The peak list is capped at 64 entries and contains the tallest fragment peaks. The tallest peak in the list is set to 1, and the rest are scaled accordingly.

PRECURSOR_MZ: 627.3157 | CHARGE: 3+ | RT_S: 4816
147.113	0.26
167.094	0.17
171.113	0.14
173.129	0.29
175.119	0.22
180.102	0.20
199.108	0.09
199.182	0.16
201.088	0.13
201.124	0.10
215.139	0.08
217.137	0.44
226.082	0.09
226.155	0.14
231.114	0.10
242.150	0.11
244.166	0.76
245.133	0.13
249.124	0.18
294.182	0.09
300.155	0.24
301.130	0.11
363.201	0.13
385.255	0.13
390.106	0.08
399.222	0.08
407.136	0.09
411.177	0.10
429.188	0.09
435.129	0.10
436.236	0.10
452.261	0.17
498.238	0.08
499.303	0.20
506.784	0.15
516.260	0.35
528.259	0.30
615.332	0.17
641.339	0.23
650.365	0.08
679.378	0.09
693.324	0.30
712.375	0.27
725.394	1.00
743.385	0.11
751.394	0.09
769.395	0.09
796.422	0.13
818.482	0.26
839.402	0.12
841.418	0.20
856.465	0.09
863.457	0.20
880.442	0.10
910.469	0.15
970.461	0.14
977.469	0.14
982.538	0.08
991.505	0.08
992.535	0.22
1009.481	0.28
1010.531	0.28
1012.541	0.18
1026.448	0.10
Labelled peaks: y1+ +R = 175.12, y3+ +PL = 385.26, y4+ +N = 499.30, y6+ +PE = 725.39, y6++ = 363.20, y7+ +A = 796.42, y8+ +N = 910.47, b2+ +HY = 301.13, b3+ +Q = 429.19, b4+ +V = 528.26, b5+ +L = 641.34, b6+ +A = 712.38, b7+ +E = 841.42, b8+ +E = 970.46, b3-H2O+ = 411.18
First choice: HYQVLAEENAPENPLR (99%)
Theoretical neutral mass: 1878.9224 Da
Mass error: +1.5 ppm
Share of listed intensity explained: 29%
Backbone bonds with an ion: 12 of 15
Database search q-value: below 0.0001
Neutral mass: 1878.925 Da

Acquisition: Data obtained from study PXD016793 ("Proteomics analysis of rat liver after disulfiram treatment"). The sample analysed here came from Rattus norvegicus. The sample: strain: Sprague-Dawley; material: liver; treatment: disulfiram; dose: 100 mg/kg body weight; medium: standard diet; time: 12 weeks. Protease: trypsin. Instrument: Q Exactive; fragmentation: HCD.